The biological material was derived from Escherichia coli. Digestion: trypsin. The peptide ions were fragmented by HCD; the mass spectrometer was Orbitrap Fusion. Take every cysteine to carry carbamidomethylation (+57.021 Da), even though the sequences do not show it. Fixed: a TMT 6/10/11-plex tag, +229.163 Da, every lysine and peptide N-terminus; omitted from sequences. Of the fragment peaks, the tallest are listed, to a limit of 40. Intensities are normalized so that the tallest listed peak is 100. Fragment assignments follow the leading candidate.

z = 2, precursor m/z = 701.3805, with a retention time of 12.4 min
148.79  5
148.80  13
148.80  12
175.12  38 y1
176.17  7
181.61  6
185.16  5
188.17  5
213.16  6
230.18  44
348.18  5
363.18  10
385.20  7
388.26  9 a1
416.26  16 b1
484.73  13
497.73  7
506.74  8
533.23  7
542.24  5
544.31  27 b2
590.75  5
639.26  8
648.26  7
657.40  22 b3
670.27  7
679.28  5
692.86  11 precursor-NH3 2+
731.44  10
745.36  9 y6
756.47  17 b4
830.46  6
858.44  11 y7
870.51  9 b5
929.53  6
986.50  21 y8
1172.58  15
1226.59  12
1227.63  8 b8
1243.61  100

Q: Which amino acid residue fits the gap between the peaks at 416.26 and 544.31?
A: Gap: 128.05 | Match: glutamine (Q) | Residue mass: 128.06

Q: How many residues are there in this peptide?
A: Number of residues: 9.

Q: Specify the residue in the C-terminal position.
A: Arginine, R.

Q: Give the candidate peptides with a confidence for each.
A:
#1 WQIVNQNDR (confident)